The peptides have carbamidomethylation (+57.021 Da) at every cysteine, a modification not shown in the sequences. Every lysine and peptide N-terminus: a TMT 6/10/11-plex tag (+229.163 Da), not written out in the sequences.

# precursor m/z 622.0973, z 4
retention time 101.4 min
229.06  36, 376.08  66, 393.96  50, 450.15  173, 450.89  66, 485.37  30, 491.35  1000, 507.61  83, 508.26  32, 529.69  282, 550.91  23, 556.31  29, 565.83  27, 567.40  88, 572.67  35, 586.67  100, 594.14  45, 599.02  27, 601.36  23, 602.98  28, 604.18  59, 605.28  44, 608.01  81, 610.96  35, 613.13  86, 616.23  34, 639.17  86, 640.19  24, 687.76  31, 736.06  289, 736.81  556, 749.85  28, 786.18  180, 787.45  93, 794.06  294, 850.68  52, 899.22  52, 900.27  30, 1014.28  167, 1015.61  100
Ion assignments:
ion	m/z
y1	376.08
y8^2	608.01
y9^2	687.76
y10^2	736.81
y10^3	491.35
y11^2	794.06
y11^3	529.69
y12^3	567.40
b3	639.17
b4	786.18
b5	899.22
b5^2	450.15
b6	1014.28
b6^2	507.61
b10^2	749.85
b3 iso1	640.19
b5 iso1	900.27
Peptide: YVFFLDPCNLDLINRK
Certainty: near certain, 99%
Could also be: -
Modifications: only the fixed ones | Calculated monoisotopic mass: 2484.3605 Da | Precursor mass error: -0.2 ppm | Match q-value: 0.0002 | Protein match: Choline transporter-like protein 1 (Slc44a1, Q6X893) | Taxon: Mus musculus | Precursor neutral mass: 2484.360 Da | Order not shown by the fragments: Y1-F3, N9-L10, D11-R15

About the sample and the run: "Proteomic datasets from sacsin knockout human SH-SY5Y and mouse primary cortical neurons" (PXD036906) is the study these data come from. The sample material stems from Mus musculus. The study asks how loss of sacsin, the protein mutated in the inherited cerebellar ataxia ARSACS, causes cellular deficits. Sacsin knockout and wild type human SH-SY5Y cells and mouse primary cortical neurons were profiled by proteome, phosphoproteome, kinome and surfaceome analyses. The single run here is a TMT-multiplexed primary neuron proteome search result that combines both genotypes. Proteins were subjected to digestion with trypsin. Ion dissociation was performed by CID. The fragment scans are low resolution (about ±0.5 m/z).